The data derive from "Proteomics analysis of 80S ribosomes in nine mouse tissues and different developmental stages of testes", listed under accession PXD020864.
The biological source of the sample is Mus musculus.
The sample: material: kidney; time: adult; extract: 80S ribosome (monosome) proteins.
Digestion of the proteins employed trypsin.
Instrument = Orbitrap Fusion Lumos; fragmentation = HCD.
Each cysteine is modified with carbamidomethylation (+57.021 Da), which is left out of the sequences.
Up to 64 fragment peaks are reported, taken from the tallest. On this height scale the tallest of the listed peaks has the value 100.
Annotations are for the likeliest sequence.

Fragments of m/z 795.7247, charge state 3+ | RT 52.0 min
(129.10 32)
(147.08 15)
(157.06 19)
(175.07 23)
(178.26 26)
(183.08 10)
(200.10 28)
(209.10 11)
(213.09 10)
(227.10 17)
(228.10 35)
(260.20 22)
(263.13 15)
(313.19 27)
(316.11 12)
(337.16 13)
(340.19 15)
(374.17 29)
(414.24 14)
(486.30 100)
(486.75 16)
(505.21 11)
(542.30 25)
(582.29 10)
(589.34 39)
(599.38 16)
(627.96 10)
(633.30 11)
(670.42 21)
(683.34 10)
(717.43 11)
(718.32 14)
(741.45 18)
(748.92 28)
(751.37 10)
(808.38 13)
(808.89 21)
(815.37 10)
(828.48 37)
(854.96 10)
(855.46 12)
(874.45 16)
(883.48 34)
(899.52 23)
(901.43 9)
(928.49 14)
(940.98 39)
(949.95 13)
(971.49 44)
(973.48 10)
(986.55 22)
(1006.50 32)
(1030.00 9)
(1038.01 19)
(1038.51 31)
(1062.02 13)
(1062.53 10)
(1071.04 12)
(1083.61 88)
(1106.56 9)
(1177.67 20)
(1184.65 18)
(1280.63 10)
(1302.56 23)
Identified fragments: y1-H2O (129.10); a2 (147.08); b2-H2O (157.06); b2 (175.07); internal AQ (200.10); internal PD (213.09); internal PE (227.10); b3-H2O (228.10); y2 (260.20); internal PSK (313.19); internal LPE (340.19); b4 (374.17); internal PSKT (414.24); y4 (486.30); b5 (505.21); y11++ (542.30); y5 (599.38); y6 (670.42); y7 (741.45); y15++ (748.92); y8 (828.48); y17++ (854.96); y17++ isotope (855.46); y18-H2O++ (874.45); y18++ (883.48); y9 (899.52); y19++ (940.98); y10 (986.55); y20++ (1006.50); y21-NH3++ (1062.02); y11 (1083.61); y12 (1184.65); b13 (1302.56)
Proposed peptides:
1. SSAQMDGPDPSKTPSASAALPELK	0.99
Modifications: none; Formula: C100H165N27O38S; Precursor mass error: -0.3 ppm; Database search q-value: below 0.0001; Protein: Nicotinamide/nicotinic acid mononucleotide adenylyltransferase 3 (Nmnat3, Q99JR6); Position in protein: 107-130; Measured neutral mass: 2384.152 Da; Stretches of unproven order: A3-Q4, P8-D9, P10-K12, P21-E22, L23-K24